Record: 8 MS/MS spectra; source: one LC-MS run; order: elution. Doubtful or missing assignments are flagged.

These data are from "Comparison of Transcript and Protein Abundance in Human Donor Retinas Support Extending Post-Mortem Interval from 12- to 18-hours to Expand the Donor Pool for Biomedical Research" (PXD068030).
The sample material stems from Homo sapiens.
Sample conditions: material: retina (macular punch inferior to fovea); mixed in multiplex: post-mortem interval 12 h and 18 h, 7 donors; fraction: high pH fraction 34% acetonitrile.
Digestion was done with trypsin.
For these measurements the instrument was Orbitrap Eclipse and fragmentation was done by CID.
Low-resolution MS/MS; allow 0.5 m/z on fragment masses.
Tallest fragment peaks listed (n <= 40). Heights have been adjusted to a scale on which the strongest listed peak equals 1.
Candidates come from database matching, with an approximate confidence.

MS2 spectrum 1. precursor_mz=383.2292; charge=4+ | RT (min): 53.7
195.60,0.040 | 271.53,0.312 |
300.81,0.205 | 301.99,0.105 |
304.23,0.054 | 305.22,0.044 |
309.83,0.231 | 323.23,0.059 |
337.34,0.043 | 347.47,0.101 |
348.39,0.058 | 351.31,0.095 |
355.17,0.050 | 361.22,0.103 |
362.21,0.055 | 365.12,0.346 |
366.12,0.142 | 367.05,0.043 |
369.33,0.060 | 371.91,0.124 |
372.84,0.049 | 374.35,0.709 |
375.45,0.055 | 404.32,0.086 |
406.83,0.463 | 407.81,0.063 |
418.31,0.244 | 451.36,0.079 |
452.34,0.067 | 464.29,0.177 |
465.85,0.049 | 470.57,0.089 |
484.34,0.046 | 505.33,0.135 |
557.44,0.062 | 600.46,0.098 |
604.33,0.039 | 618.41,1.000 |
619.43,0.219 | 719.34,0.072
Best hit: (tmtpro)-IFRDEGGK(tmtpro), 90%
Formula: C56[13C]14H114N14[15N]4O19
Theoretical neutral mass: 1528.8859 Da
Backbone bonds with an ion: 3 of 7
Measured neutral mass: 1528.888 Da
Interpreted peaks:
451.36,y1
371.91,y7^3+
418.31,b1
361.22,b3^2+

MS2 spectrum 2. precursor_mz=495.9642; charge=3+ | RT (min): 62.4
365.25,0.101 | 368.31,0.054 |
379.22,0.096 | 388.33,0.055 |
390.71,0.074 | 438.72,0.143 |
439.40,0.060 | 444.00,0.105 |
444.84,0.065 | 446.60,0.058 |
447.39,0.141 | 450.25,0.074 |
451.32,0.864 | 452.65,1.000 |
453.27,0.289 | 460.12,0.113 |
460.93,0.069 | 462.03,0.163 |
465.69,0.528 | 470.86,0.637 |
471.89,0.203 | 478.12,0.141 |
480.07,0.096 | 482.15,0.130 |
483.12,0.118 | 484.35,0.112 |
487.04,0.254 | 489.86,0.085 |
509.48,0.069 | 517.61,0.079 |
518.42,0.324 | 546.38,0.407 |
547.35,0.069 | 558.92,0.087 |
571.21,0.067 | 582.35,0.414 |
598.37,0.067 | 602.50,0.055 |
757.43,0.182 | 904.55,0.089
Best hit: (tmtpro)-GLAPNFMK(tmtpro), 65% or (tmtpro)-GIAPNFMK(tmtpro), 30%
Measured neutral mass: 1484.871 Da
Interpreted peaks, taking the likeliest candidate:
451.32,y1
582.35,y2
365.25,y3^2+
470.86,y5^2+
546.38,b3
757.43,b5
379.22,b5^2+
904.55,b6
452.65,b6^2+
444.00,b6-H2O^2+
509.48,b7-H2O^2+
447.39,a2
518.42,b7^2+ or a3
547.35,b3 iso1

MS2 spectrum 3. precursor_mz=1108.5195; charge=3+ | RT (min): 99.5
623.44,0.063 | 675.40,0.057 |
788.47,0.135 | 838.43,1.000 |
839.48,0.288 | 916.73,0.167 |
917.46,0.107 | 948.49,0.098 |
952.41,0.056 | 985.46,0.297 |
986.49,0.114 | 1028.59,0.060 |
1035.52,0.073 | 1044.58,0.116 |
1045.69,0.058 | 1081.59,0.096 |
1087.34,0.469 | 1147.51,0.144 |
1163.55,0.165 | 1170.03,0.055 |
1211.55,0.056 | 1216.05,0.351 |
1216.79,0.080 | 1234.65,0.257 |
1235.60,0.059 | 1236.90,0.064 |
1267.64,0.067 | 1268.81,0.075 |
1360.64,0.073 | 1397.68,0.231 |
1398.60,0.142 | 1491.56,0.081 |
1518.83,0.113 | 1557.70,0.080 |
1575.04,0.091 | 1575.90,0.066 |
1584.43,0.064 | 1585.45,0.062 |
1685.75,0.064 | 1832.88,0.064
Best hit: (tmtpro)-IEQLC(cam)SGAAYC(cam)QFMDM(ox)LFPGC(cam)VHLR, 90% or (tmtpro)-IEQLC(cam)SGAAYC(cam)QFM(ox)DMLFPGC(cam)VHLR, 5%
Formula: C138[13C]7H224N36[15N]2O41S5
Theoretical neutral mass: 3322.5390 Da
Backbone bonds with an ion: 16 of 24
Measured neutral mass: 3322.537 Da
Interpreted peaks, taking the likeliest candidate:
838.43,y7
985.46,y8
623.44,y10^2+
1360.64,y11
1491.56,y12
1268.81,y21^2+
675.40,b3
788.47,b4
948.49,b5
1035.52,b6
1163.55,b8
1234.65,b9
1397.68,b10
1557.70,b11
1685.75,b12
1832.88,b13
916.73,b13^2+
1170.03,b17^2+
1518.83,b23^2+
1575.04,b24^2+
839.48,y7 iso1
986.49,y8 iso1
1235.60,b9 iso1
1398.60,b10 iso1

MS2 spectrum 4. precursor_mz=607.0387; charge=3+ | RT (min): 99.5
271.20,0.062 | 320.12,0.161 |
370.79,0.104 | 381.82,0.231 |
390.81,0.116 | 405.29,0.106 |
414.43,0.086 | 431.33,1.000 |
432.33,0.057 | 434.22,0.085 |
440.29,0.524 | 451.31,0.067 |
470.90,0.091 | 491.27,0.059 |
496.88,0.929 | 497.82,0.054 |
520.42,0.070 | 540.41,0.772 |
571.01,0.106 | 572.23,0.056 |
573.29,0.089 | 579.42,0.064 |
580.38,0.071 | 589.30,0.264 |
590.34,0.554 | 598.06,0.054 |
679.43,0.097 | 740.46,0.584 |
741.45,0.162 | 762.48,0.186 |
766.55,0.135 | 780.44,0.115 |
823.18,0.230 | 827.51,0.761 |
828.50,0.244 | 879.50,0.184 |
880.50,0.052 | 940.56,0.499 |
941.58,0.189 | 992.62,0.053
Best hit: (tmtpro)-FGAVTVISPLELIR, 90%
Formula: C79[13C]7H144N18[15N]2O22
Theoretical neutral mass: 1818.0940 Da
Backbone bonds with an ion: 9 of 13
Measured neutral mass: 1818.094 Da
Interpreted peaks:
740.46,y6
370.79,y6^2+
827.51,y7
414.43,y7^2+
940.56,y8
470.90,y8^2+
520.42,y9^2+
571.01,y10^2+
580.38,b3
679.43,b4
780.44,b5
390.81,b5^2+
879.50,b6
440.29,b6^2+
992.62,b7
496.88,b7^2+
540.41,b8^2+
589.30,b9^2+
766.55,b12^2+
823.18,b13^2+
271.20,y2-NH3
405.29,y7-H2O^2+
491.27,b2-H2O
762.48,b5-H2O
741.45,y6 iso1
828.50,y7 iso1
880.50,b6 iso1
941.58,y8 iso1

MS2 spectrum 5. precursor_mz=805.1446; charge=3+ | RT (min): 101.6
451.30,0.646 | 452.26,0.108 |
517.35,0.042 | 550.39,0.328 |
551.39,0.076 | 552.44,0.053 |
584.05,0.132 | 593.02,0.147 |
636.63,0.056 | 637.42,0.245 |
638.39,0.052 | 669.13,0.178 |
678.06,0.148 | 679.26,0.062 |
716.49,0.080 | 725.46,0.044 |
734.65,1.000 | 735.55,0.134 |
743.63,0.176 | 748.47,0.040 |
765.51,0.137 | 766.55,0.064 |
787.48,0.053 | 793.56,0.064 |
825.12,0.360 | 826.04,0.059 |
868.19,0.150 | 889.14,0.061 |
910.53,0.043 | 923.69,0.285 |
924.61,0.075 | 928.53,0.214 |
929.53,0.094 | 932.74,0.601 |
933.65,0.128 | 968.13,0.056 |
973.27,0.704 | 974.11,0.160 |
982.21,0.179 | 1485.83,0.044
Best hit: (tmtpro)-VLPIEQSLSTLYQSVK(tmtpro), 90%
Formula: C98[13C]14H187N21[15N]4O32
Theoretical neutral mass: 2412.4125 Da
Backbone bonds with an ion: 8 of 15
Measured neutral mass: 2412.412 Da
Interpreted peaks:
451.30,y1
550.39,y2
637.42,y3
765.51,y4
928.53,y5
517.35,b2
593.02,b8^2+
636.63,b9^2+
1485.83,b11
743.63,b11^2+
825.12,b12^2+
889.14,b13^2+
932.74,b14^2+
982.21,b15^2+
748.47,y4-NH3
910.53,y5-H2O
584.05,b8-H2O^2+
678.06,b10-H2O^2+
734.65,b11-H2O^2+
923.69,b14-H2O^2+
973.27,b15-H2O^2+
452.26,y1 iso1
551.39,y2 iso1
638.39,y3 iso1
766.55,y4 iso1
929.53,y5 iso1

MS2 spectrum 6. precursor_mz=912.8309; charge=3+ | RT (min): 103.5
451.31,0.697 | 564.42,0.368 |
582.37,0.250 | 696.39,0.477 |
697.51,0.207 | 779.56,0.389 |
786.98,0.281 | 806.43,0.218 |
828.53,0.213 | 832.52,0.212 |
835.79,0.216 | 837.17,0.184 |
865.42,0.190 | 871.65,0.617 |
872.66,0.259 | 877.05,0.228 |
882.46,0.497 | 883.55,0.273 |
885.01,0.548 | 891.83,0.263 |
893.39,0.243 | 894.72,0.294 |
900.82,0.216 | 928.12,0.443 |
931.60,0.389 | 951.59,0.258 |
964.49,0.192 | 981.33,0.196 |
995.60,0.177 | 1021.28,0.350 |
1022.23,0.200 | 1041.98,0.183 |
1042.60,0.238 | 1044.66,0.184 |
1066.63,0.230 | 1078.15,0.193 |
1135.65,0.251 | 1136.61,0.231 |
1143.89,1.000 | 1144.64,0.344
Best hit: (tmtpro)-TNQLAVGFSDGYLALWNMK(tmtpro), 99%
Formula: C113[13C]14H196N26[15N]4O34S
Theoretical neutral mass: 2735.4602 Da
Backbone bonds with an ion: 10 of 18
Measured neutral mass: 2735.471 Da
Interpreted peaks:
451.31,y1
582.37,y2
696.39,y3
882.46,y4
995.60,y5
1066.63,y6
832.52,b5
931.60,b6
1135.65,b8
779.56,b12^2+
871.65,b14^2+
928.12,b15^2+
1021.28,b16^2+
1078.15,b17^2+
1143.89,b18^2+
564.42,y2-H2O
865.42,y4-NH3
697.51,y3 iso1
883.55,y4 iso1

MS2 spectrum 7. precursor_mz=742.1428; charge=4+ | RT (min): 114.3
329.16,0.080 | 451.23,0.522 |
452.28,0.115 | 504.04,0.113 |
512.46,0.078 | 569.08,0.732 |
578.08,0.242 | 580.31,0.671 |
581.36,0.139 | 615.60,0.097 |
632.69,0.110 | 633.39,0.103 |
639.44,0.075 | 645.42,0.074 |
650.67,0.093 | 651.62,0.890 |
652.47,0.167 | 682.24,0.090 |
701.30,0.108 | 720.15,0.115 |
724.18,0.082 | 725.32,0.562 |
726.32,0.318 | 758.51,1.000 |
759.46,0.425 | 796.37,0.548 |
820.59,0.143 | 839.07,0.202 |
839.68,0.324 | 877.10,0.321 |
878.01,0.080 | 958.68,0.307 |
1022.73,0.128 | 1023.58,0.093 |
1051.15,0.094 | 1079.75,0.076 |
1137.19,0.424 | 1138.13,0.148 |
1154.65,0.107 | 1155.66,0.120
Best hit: (tmtpro)-SGTTWVSQILDM(ox)IYQGGDLEK(tmtpro), 60%
Measured neutral mass: 2964.542 Da
Interpreted peaks:
451.23,y1
580.31,y2
512.46,b7^2+
820.59,b12^2+
877.10,b13^2+
958.68,b14^2+
1022.73,b15^2+
1051.15,b16^2+
1079.75,b17^2+
1137.19,b18^2+
633.39,b4-H2O
452.28,y1 iso1
581.36,y2 iso1

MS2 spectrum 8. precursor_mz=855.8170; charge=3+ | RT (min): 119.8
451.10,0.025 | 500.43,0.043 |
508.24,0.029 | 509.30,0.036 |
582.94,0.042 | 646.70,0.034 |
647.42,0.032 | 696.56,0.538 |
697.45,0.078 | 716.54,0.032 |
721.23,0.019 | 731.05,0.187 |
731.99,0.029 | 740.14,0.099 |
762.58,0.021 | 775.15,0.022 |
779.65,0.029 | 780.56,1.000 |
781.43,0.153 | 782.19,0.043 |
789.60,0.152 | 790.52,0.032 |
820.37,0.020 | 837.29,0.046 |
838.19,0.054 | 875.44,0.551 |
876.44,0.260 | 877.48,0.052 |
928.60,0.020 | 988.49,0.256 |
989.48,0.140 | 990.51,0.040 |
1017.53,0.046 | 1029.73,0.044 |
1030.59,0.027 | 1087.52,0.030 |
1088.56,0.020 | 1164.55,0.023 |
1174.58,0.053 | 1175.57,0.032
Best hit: (tmtpro)-QALVDSVFQVSVLPGNVGYLR, 99%
Formula: C111[13C]7H190N28[15N]2O33
Theoretical neutral mass: 2564.4287 Da
Backbone bonds with an ion: 10 of 20
Measured neutral mass: 2564.429 Da
Interpreted peaks:
451.10,y3
508.24,y4
721.23,y6
875.44,y8
988.49,y9
1087.52,y10
1174.58,y11
775.15,y14^2+
716.54,b4
1017.53,b7
1164.55,b8
696.56,b10^2+
740.14,b11^2+
789.60,b12^2+
1029.73,b17^2+
731.05,b11-H2O^2+
780.56,b12-H2O^2+
876.44,y8 iso1
989.48,y9 iso1
1088.56,y10 iso1
1175.57,y11 iso1